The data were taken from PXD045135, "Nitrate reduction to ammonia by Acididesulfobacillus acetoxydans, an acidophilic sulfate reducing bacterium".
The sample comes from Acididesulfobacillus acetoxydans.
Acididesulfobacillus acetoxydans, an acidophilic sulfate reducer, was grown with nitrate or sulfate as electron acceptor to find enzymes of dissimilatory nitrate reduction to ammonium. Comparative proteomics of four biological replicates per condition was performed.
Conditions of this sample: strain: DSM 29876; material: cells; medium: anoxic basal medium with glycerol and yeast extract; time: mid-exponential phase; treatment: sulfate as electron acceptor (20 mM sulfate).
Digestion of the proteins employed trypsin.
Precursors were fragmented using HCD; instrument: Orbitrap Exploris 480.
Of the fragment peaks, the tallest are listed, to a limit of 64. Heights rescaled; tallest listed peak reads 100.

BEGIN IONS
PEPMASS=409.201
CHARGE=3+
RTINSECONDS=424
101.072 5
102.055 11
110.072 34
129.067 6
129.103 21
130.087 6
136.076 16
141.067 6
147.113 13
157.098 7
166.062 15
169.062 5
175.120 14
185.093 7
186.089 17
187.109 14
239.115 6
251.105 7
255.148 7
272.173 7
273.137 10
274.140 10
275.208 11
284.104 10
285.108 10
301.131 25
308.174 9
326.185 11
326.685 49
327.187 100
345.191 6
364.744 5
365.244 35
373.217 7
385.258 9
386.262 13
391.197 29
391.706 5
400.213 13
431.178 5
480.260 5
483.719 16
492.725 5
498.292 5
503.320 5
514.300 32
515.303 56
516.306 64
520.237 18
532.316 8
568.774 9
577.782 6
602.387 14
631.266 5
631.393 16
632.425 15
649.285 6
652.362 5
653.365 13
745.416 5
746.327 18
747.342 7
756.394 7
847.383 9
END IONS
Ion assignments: a2 101.072 | imm E 102.055 | imm H 110.072 | b2 129.067 | y1 175.120 | y3 391.197 | b5 480.260 | y8-H2O(2+) 483.719 | y8(2+) 492.725 | y4 520.237 | y10-H2O(2+) 568.774 | y10(2+) 577.782 | y5-H2O 631.266 | y5 649.285 | y6 746.327 | y7 847.383
Assignment: AGIHTPEESER, confident, 99%
Modified residues: none | Molecular formula: C50H80N16O20 | Calculated mass: 1224.5735 Da | Backbone bonds with an ion: 9 of 10 | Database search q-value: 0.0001 | Source protein: DUF2089 domain-containing protein (DEACI_0704, A0A8S0Y1X3) | Protein's organism: Acididesulfobacillus acetoxydans | Neutral mass: 1224.581 Da | Order not shown by the fragments: S9-E10